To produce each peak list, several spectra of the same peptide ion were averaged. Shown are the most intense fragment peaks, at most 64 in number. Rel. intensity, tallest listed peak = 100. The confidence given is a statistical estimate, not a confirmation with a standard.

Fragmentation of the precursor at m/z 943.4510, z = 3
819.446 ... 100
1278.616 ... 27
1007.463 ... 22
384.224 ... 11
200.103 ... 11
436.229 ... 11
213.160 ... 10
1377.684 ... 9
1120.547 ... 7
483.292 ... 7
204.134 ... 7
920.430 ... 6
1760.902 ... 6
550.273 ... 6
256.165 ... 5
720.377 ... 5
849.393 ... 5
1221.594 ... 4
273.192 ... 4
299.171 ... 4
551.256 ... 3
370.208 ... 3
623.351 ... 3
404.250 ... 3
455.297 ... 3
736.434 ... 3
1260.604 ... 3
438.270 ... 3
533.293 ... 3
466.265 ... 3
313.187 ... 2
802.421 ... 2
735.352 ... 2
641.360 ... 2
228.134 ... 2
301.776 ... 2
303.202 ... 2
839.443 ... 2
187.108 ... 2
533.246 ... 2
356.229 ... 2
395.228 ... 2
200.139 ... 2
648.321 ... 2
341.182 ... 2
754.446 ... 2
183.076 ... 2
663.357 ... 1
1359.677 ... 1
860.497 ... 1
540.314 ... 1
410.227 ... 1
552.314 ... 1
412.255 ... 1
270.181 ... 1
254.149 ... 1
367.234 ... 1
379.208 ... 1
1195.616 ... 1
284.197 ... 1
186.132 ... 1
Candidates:
1. ALS(ph)VPCSDSKAIAQVGTISANSDETVGK (prob. 50%)
2. ALSVPCS(ph)DSKAIAQVGTISANSDETVGK (prob. 30%)
3. ALSVPCSDS(ph)KAIAQVGTISANSDETVGK (prob. 20%)
The peaks do not settle the modification site.
Protein match: Chaperonin GroEL (groEL, P0A6F5)
Ion assignments (first sequence):
187.108  y2-17
204.134  y2
254.149  b3-98
256.165  internal AIA
299.171  internal AQV
303.202  y3
313.187  internal IAQ
384.224  internal AIAQ
404.250  y4
412.255  internal IAQV
533.293  y5
648.321  y6
735.352  y7
849.393  y8
920.430  y9
1007.463  y10
1120.547  y11
1221.594  y12
1260.604  y13-18
1278.616  y13
1359.677  y14-18
1377.684  y14
1760.902  y18

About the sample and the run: The sample originates from Escherichia coli. Frag. method: HCD.